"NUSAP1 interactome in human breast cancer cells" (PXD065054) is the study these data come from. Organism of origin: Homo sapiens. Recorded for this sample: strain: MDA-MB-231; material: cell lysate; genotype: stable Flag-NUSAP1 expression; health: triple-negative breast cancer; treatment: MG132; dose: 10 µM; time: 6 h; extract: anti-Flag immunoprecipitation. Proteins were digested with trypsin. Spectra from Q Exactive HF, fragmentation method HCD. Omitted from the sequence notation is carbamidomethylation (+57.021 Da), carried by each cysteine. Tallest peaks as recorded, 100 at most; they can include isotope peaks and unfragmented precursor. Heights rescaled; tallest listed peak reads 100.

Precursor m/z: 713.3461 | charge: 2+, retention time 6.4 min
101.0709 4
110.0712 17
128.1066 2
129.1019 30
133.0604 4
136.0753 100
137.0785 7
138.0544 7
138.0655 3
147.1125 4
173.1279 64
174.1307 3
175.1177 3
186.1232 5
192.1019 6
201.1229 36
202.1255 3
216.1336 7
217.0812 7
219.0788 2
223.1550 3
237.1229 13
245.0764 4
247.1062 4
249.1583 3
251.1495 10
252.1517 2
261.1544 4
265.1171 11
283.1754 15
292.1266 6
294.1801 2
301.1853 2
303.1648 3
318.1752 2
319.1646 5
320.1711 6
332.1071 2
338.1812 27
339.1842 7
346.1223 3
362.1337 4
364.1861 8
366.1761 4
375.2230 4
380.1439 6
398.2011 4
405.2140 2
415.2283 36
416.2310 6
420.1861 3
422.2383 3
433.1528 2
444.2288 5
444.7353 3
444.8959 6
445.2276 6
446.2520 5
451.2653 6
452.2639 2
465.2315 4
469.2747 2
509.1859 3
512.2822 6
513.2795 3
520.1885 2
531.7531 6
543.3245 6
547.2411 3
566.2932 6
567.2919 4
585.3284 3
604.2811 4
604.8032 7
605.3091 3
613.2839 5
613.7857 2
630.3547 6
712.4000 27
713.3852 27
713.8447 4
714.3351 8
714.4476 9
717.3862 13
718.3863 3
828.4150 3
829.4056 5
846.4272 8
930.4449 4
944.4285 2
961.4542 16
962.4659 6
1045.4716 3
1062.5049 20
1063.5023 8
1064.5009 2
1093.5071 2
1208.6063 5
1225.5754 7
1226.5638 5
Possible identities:
#1 SLYTDESSKPGKN (confidence 99%)
Formula: C60H96N16O24
Share of listed intensity explained: 60%
Backbone bonds with an ion: 11 of 12
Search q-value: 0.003
Protein match: Nucleolar and spindle-associated protein 1 (NUSAP1, Q9BXS6)
Species: Homo sapiens
Cleavage: one end was not made by the enzyme
Ions assigned: y(1) = 133.0604, Y immonium = 136.0753, Y immonium M+1 = 137.0785, a(2) = 173.1279, a(2) M+1 = 174.1307, internal-GK = 186.1232, b(2) = 201.1229, b(2) M+1 = 202.1255, internal-SK = 216.1336, internal-TD = 217.0812, internal-YT-CO = 237.1229, internal-DE = 245.0764, internal-YT-H2O = 247.1062, y(2) = 261.1544, internal-YT = 265.1171, internal-KPG = 283.1754, internal-SSK = 303.1648, y(3) = 318.1752, internal-DES = 332.1071, internal-TDE = 346.1223, internal-YTD-H2O = 362.1337, b(3) = 364.1861, internal-YTD = 380.1439, y(4)-NH3 = 398.2011, y(4) = 415.2283, y(4) M+1 = 416.2310, internal-TDES = 433.1528, b(4) = 465.2315, internal-YTDE = 509.1859, y(10) 2+ = 531.7531, y(5) = 543.3245, y(11)-H2O 2+ = 604.2811, y(11) 2+ = 613.2839, y(11) 2+ M+1 = 613.7857, y(6) = 630.3547, y(7) = 717.3862, y(7) M+1 = 718.3863, y(8)-H2O = 828.4150, y(8)-NH3 = 829.4056, y(8) = 846.4272, y(9)-NH3 = 944.4285, y(9) = 961.4542, y(9) M+1 = 962.4659, y(10)-NH3 = 1045.4716, y(10) = 1062.5049, y(10) M+1 = 1063.5023, y(10) M+2 = 1064.5009, y(11) = 1225.5754